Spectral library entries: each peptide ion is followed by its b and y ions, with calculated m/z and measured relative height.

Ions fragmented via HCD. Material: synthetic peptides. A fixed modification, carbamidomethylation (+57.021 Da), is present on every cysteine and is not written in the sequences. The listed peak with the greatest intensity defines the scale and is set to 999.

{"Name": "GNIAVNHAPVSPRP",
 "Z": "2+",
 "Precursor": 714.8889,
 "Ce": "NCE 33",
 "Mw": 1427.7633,
 "data": [[116.071, 20, "y1+"], [172.072, 250, "b2+"], [272.172, 20, "y2+"], [285.156, 460, "b3+"], [356.193, 450, "b4+"], [369.224, 110, "y3+"], [430.741, 80, "y8++"], [455.261, 120, "b5+"], [456.257, 130, "y4+"], [487.762, 140, "y9++"], [537.296, 120, "y10++"], [555.325, 60, "y5+"], [569.304, 40, "b6+"], [572.815, 200, "y11++"], [629.357, 100, "y12++"], [652.378, 999, "y6+"], [657.357, 60, "b13++"], [686.378, 40, "y13++"], [706.363, 579, "b7+"], [723.415, 579, "y7+"], [777.400, 290, "b8+"], [860.474, 400, "y8+"], [874.453, 20, "b9+"], [973.521, 40, "b10+"], [974.517, 609, "y9+"], [1060.553, 20, "b11+"], [1073.585, 270, "y10+"], [1144.622, 170, "y11+"], [1257.706, 20, "y12+"]]}

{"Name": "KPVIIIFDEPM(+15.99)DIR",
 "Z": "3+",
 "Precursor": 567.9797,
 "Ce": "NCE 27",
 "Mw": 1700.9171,
 "data": [[175.119, 60, "y1+"], [226.155, 20, "b2+"], [288.203, 90, "y2+"], [324.163, 999, "y5++"], [325.223, 20, "b3+"], [403.230, 110, "y3+"], [438.307, 130, "b4+"], [463.789, 50, "b8++"], [519.732, 60, "y8++"], [550.265, 120, "y4+"], [551.392, 480, "b5+"], [647.318, 919, "y5+"], [664.476, 749, "b6+"], [776.361, 120, "y6+"], [811.544, 140, "b7+"], [891.388, 220, "y7+"], [926.571, 250, "b8+"], [1038.456, 100, "y8+"], [1055.614, 230, "b9+"]]}

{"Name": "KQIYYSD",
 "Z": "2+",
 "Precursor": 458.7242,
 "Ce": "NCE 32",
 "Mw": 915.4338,
 "data": [[134.045, 797, "y1+"], [221.077, 999, "y2+"], [257.161, 101, "b2+"], [370.245, 269, "b3+"], [384.140, 67, "y3+"], [392.205, 34, "b6++"], [533.308, 516, "b4+"], [696.372, 359, "b5+"], [783.404, 67, "b6+"]]}

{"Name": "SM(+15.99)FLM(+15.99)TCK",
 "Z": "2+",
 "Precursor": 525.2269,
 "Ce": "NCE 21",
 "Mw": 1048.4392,
 "data": [[147.113, 50, "y1+"], [235.075, 529, "b2+"], [307.143, 40, "y2+"], [382.143, 150, "b3+"], [408.191, 140, "y3+"], [481.711, 100, "y7++"], [495.227, 50, "b4+"], [555.227, 160, "y4+"], [642.263, 60, "b5+"], [668.311, 230, "y5+"], [743.310, 10, "b6+"], [815.379, 999, "y6+"], [903.341, 30, "b7+"]]}

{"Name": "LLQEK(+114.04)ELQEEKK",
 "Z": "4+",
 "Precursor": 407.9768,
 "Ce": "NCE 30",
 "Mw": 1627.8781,
 "data": [[138.108, 50, "y2++"], [147.113, 509, "y1+"], [202.629, 50, "y3++"], [227.175, 500, "b2+"], [267.150, 20, "y4++"], [275.208, 709, "y2+"], [331.179, 150, "y5++"], [355.234, 110, "b3+"], [363.711, 20, "b5++"], [382.544, 30, "y8+++"], [387.721, 340, "y6++"], [404.250, 350, "y3+"], [425.558, 30, "y9+++"], [452.243, 210, "y7++"], [484.277, 30, "b4+"], [494.931, 40, "b11+++"], [505.939, 120, "y11+++"], [533.293, 999, "y4+"], [573.312, 230, "y8++"], [637.833, 280, "y9++"], [661.352, 709, "y5+"], [701.862, 250, "y10++"], [774.436, 360, "y6+"], [855.457, 50, "b6+"], [903.478, 280, "y7+"]]}

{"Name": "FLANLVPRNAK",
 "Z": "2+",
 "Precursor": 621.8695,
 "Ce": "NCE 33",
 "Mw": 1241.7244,
 "data": [[147.113, 50, "y1+"], [218.150, 20, "y2+"], [261.160, 519, "b2+"], [332.197, 130, "b3+"], [399.253, 20, "y7++"], [446.240, 110, "b4+"], [456.275, 70, "y8++"], [488.294, 40, "y4+"], [491.793, 230, "y9++"], [548.335, 110, "y10++"], [559.324, 90, "b5+"], [585.347, 999, "y5+"], [658.392, 20, "b6+"], [684.415, 519, "y6+"], [797.499, 250, "y7+"], [911.542, 430, "y8+"], [982.579, 889, "y9+"], [1025.589, 20, "b9+"], [1095.663, 40, "y10+"], [1096.626, 40, "b10+"]]}

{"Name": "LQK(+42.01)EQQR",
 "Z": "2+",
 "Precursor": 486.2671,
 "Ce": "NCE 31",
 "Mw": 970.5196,
 "data": [[175.119, 420, "y1+"], [242.150, 290, "b2+"], [303.178, 50, "y2+"], [412.255, 70, "b3+"], [429.725, 70, "y6++"], [431.236, 100, "y3+"], [560.279, 460, "y4+"], [730.384, 999, "y5+"], [858.443, 180, "y6+"]]}

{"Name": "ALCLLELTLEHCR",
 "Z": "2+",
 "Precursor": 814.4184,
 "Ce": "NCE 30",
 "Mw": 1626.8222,
 "data": [[175.119, 91, "y1+"], [185.128, 73, "b2+"], [335.150, 127, "y2+"], [345.159, 745, "b3+"], [458.243, 327, "b4+"], [472.209, 254, "y3+"], [571.327, 145, "b5+"], [585.800, 73, "y9++"], [601.251, 272, "y4+"], [642.342, 73, "y10++"], [700.370, 164, "b6+"], [714.335, 291, "y5+"], [722.358, 454, "y11++"], [778.900, 73, "y12++"], [813.454, 18, "b7+"], [815.383, 708, "y6+"], [928.467, 708, "y7+"], [1057.510, 999, "y8+"], [1170.594, 745, "y9+"], [1283.678, 291, "y10+"], [1443.708, 91, "y11+"]]}